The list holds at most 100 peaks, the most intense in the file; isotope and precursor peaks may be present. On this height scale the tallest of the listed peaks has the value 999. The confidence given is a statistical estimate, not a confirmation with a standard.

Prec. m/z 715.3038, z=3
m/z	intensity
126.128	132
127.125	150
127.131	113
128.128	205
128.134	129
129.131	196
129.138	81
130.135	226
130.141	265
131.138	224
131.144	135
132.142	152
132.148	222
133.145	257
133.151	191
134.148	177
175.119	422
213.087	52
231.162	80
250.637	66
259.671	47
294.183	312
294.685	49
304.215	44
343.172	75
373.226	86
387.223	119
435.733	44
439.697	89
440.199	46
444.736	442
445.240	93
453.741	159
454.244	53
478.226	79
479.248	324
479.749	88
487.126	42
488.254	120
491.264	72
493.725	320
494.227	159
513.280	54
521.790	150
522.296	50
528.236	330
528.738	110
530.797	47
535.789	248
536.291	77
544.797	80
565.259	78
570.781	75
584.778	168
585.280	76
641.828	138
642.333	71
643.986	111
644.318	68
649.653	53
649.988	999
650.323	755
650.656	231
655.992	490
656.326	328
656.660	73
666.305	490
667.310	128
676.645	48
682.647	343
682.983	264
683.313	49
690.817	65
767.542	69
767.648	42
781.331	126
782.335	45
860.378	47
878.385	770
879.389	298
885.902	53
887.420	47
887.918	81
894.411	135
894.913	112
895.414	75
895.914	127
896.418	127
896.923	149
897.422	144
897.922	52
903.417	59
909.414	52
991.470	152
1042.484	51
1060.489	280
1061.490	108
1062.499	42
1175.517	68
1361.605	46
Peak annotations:
m/z 126.128: tag reporter
m/z 127.125: tag reporter
m/z 127.131: tag reporter
m/z 128.128: tag reporter
m/z 128.134: tag reporter
m/z 129.131: tag reporter
m/z 129.138: tag reporter
m/z 130.135: tag reporter
m/z 130.141: tag reporter
m/z 131.138: tag reporter
m/z 131.144: tag reporter
m/z 132.142: tag reporter
m/z 132.148: tag reporter
m/z 133.145: tag reporter
m/z 133.151: tag reporter
m/z 134.148: tag reporter
m/z 175.119: y1
m/z 213.087: int(PD)
m/z 231.162: b1++
m/z 259.671: b2++
m/z 294.183: b3-H3PO4++
m/z 294.685: b3-H3PO4++ iso1
m/z 343.172: b3++
m/z 387.223: b4-H3PO4++
m/z 439.697: y8++
m/z 440.199: y8++ iso1
m/z 444.736: b5-H3PO4++
m/z 445.240: b5-H3PO4++ iso1
m/z 478.226: y4
m/z 493.725: b5++
m/z 494.227: b5++ iso1
m/z 528.236: b6-H3PO4++
m/z 528.738: b6-H3PO4++ iso1
m/z 565.259: y5
m/z 584.778: b7-H3PO4++
m/z 585.280: b7-H3PO4++ iso1
m/z 666.305: y6
m/z 667.310: y6 iso1
m/z 682.647: precursor-H3PO4+++
m/z 682.983: precursor-H3PO4+++ iso1
m/z 683.313: precursor-H3PO4+++ iso2
m/z 690.817: b9-H3PO4++
m/z 781.331: y7
m/z 782.335: y7 iso1
m/z 860.378: y8-H2O
m/z 878.385: y8
m/z 879.389: y8 iso1
m/z 991.470: y9
m/z 1060.489: y10-H3PO4
m/z 1061.490: y10-H3PO4 iso1
m/z 1062.499: y10-H3PO4 iso2
m/z 1175.517: y11-H3PO4
m/z 1361.605: y12-H3PO4
Shortlist: {"[TMTpro]-RGS[Phospho]WDS[Phospho]LPDTSSTDR": "99%"}
Molecular formula: C76[13C]7H133N23[15N]2O37P2
Calculated monoisotopic mass: 2142.8945 Da
Error: -2.3 ppm
Taxon: Mus musculus
Order not fixed by the main ion series: W4-D5, S12-D14

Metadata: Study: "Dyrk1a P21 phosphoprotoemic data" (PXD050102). Organism: Mus musculus. The sample: material: whole brain; time: postnatal day 21; extract: phosphopeptide immunoaffinity enrichment. Peptides were generated by digestion with trypsin. Acquisition: HCD on Orbitrap Fusion.